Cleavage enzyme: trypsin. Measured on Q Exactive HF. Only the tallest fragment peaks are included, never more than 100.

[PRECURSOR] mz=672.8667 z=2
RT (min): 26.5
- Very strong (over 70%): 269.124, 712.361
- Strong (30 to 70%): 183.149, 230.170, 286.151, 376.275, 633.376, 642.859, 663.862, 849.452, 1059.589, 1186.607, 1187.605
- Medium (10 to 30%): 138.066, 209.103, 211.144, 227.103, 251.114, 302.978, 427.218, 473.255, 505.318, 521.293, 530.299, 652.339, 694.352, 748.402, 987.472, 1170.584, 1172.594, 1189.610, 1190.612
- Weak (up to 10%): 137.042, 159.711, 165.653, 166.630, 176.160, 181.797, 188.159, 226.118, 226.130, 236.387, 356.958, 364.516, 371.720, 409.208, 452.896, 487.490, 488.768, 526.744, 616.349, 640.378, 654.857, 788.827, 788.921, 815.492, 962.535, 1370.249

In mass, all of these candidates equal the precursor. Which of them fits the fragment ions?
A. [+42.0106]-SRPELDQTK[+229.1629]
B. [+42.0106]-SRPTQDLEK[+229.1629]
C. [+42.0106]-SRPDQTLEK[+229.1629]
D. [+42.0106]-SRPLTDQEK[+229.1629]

D
The b and y ions that match come to 5 for A, 6 for B, 6 for C and 10 for D.

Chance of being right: 99%
What each peak is:
m/z 376.275: y1
m/z 505.318: y2
m/z 633.376: y3
m/z 748.402: y4
m/z 849.452: y5
m/z 962.535: y6
m/z 1059.589: y7
m/z 530.299: y7^2
m/z 286.151: b2
m/z 712.361: b6
m/z 616.349: y3-NH3
m/z 473.255: y6-NH3^2
m/z 521.293: y7-H2O^2
m/z 269.124: b2-NH3
m/z 694.352: b6-H2O
m/z 663.862: precursor-H2O^2
m/z 183.149: int(PL-CO)
m/z 211.144: int(PL)
m/z 427.218: int(PLTD)
m/z 230.170: tag ion